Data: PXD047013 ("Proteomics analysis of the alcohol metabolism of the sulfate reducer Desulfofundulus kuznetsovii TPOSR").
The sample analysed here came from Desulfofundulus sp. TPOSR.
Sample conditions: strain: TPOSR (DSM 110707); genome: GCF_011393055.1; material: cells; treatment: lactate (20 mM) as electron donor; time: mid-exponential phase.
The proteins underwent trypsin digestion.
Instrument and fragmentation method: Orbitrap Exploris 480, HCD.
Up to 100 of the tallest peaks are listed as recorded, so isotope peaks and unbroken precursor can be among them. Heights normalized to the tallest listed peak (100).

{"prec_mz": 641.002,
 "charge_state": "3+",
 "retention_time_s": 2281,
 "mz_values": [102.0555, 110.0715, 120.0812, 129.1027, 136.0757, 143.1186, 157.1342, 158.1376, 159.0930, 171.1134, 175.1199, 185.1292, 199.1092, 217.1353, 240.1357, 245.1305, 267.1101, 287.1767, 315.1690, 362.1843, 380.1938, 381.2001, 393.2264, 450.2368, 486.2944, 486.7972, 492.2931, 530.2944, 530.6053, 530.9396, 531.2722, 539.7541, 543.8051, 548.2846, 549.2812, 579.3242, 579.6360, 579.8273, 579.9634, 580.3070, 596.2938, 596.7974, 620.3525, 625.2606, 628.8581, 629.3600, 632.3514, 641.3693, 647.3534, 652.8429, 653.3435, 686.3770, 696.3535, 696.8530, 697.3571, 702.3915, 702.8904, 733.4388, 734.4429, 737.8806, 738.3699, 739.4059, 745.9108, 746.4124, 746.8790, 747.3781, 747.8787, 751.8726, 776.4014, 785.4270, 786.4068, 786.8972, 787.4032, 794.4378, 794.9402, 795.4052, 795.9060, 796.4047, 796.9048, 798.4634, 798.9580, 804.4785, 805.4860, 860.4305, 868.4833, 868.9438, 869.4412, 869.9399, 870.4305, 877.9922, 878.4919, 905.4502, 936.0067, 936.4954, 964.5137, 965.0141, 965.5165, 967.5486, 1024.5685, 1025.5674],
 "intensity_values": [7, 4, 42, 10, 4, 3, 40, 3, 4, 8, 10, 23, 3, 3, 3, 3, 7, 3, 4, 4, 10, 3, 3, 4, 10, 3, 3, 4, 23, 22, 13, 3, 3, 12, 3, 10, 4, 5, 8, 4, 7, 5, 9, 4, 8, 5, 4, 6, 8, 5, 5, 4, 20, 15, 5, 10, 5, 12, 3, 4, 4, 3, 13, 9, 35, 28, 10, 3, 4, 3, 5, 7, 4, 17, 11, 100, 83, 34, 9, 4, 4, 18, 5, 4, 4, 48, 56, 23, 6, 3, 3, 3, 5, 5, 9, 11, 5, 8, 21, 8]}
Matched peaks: {"175.1199": "y(1)", "539.7541": "y(8)++", "596.2938": "y(9)++", "652.8429": "y(10)++", "696.3535": "y(11)++", "746.8790": "y(12)++", "795.4052": "y(13)++", "530.6053": "y(13)+++", "868.9438": "y(14)++", "185.1292": "b(2)", "530.2944": "b(5)", "737.8806": "y(12)-H2O++", "738.3699": "y(12)-NH3++", "786.4068": "y(13)-H2O++", "786.8972": "y(13)-NH3++", "860.4305": "y(14)-NH3++", "157.1342": "a(2)", "171.1134": "int. PT-CO", "199.1092": "int. PT", "217.1353": "int. FP-CO", "245.1305": "int. FP", "102.0555": "E immonium", "120.0812": "F immonium", "158.1376": "a(2) iso1", "530.9396": "y(13)+++ iso1", "531.2722": "y(13)+++ iso2", "596.7974": "y(9)++ iso1", "653.3435": "y(10)++ iso1", "696.8530": "y(11)++ iso1", "697.3571": "y(11)++ iso2", "747.3781": "y(12)++ iso1", "747.8787": "y(12)++ iso2", "787.4032": "y(13)-NH3++ iso1", "795.9060": "y(13)++ iso1", "796.4047": "y(13)++ iso2", "796.9048": "y(13)++ iso3", "869.4412": "y(14)++ iso1", "869.9399": "y(14)++ iso2"}
Rank 1: AIFPTSLIEQEMTRER (prob. 0.99)
Modified residues: none | Chemical formula: C83H137N23O27S | Monoisotopic mass: 1919.9775 Da | Share of listed intensity explained: 65% | Bonds covered: 8 of 15 | Observed mass: 1919.984 Da
Likely co-fragmented peptide: SGIGYALQVAFR (2+, m/z 641.36): b(4) 315.1690, y(3) 393.2264, y(4) 492.2931, y(5) 620.3525, y(6) 733.4388, y(7) 804.4785, y(9) 1024.5685